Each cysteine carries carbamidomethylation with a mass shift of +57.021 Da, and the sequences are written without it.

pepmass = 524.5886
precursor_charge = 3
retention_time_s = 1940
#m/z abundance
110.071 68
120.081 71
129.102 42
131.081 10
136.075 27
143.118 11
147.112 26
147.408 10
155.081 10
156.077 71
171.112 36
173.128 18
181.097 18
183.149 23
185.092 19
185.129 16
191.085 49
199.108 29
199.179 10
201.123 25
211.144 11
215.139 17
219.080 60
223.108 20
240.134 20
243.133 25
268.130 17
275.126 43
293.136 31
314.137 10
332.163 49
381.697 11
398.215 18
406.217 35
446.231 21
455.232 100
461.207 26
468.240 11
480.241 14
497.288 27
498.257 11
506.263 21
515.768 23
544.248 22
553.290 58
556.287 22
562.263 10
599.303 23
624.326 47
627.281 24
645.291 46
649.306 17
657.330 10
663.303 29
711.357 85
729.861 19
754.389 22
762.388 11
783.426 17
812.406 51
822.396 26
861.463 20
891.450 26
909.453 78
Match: M[Oxidation]ALETTPTSAFLHH (99%)
Calculated monoisotopic mass: 1570.7450 Da
Share of listed intensity explained: 69%
Bonds covered: 11 of 13
Cleavage: one end was not made by the enzyme
Explained peaks:
* 110.071 = H immonium
* 120.081 = F immonium
* 155.081 = b2-CH4SO
* 156.077 = y1
* 171.112 = TP-CO internal
* 181.097 = TP-H2O internal
* 185.129 = AL internal
* 191.085 = a2
* 199.108 = TP internal
* 215.139 = LE-CO internal
* 219.080 = b2
* 243.133 = LE internal
* 275.126 = y2-H2O
* 293.136 = y2
* 332.163 = b3
* 398.215 = FLH internal
* 406.217 = y3
* 446.231 = y8-H2O^2
* 455.232 = y8^2
* 461.207 = b4
* 498.257 = b5-CH4SO
* 544.248 = b5-H2O
* 553.290 = y4
* 556.287 = y10^2
* 599.303 = b6-CH4SO
* 624.326 = y5
* 645.291 = b6-H2O
* 663.303 = b6
* 711.357 = y6
* 812.406 = y7
* 891.450 = y8-H2O
* 909.453 = y8

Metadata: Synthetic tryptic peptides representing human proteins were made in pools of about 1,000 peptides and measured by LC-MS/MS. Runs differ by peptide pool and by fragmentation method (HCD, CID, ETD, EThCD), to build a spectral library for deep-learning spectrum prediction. Sample details: run type: standard; material: synthetic tryptic peptide pool. Acquired on Orbitrap Fusion ETD with HCD. No biological sample was used; the peptides were synthesised.